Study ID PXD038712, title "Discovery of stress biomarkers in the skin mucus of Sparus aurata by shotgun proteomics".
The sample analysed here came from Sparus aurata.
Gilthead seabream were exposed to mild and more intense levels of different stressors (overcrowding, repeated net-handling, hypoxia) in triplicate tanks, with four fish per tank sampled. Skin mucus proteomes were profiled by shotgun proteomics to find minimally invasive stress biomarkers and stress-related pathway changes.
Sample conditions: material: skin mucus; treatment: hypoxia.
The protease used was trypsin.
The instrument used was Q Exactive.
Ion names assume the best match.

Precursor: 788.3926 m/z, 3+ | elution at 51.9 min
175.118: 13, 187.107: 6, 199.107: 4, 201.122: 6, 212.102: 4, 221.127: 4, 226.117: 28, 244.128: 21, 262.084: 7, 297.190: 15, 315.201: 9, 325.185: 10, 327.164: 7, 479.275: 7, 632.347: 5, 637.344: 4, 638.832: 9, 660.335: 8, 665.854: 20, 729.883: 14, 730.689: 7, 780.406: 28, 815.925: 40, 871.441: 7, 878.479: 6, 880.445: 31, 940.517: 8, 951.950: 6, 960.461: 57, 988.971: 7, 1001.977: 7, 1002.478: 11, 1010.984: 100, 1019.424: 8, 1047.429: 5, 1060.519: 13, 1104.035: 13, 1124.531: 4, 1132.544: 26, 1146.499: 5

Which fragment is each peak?
  175.118 y1
  479.275 y8++
  637.344 y11++
  665.854 y12++
  729.883 y13++
  780.406 y14++
  815.925 y15++
  880.445 y16++
  960.461 y17++
  1010.984 y18++
  1060.519 y19++
  1104.035 y20++
  1132.544 y21++
  244.128 b3
  940.517 y8-NH3
  871.441 y16-H2O++
  951.950 y17-NH3++
  1001.977 y18-H2O++
  1002.478 y18-NH3++
  226.117 b3-H2O
  325.185 b4-H2O
  187.107 int(SV)
  199.107 int(TP)
  201.122 int(VT)
  262.084 int(TC(+57.02))
  327.164 int(QTP)

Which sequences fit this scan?
#1 VGSVTC(+57.02)EATQGSQTPVSETLRR (very strong)